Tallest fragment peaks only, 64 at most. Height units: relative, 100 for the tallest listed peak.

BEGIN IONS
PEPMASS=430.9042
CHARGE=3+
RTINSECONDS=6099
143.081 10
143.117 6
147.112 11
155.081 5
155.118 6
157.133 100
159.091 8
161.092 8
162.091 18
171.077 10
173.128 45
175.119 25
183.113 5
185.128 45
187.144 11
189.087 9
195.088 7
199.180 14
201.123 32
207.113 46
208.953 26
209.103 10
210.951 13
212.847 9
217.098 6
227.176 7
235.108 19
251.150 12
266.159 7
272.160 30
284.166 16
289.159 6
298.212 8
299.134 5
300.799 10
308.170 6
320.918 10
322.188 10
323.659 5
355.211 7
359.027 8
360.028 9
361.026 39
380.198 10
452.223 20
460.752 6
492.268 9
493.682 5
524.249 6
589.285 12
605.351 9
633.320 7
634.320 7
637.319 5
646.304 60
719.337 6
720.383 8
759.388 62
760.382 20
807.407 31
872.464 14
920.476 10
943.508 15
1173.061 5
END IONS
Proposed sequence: FSIAILGHYNR
Match confidence: high, 99%
Backbone bonds with an ion: 9 of 10
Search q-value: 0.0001
Observed mass: 1289.691 Da
Matched peaks: 175.119 y1 +R, 289.159 y2 +N, 452.223 y3 +Y, 589.285 y4 +H, 646.304 y5 +G, 323.659 y5^2, 759.388 y6 +L, 380.198 y6^2, 872.464 y7 +I, 943.508 y8 +A, 235.108 b2 +FS, 217.098 b2-H2O, 207.113 a2, 272.160 internal-SIA, 298.212 internal-IAI, 308.170 internal-LGH

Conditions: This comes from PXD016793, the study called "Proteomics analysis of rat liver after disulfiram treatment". Origin (species): Rattus norvegicus. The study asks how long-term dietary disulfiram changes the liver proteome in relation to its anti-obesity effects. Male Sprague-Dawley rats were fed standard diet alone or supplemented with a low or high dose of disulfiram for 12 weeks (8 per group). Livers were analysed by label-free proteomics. Experimental condition: strain: Sprague-Dawley; material: liver; treatment: none (standard diet alone); dose: 0 mg/kg body weight; medium: standard diet; time: 12 weeks. enzyme=trypsin. Fragmentation by HCD; spectra measured on Q Exactive.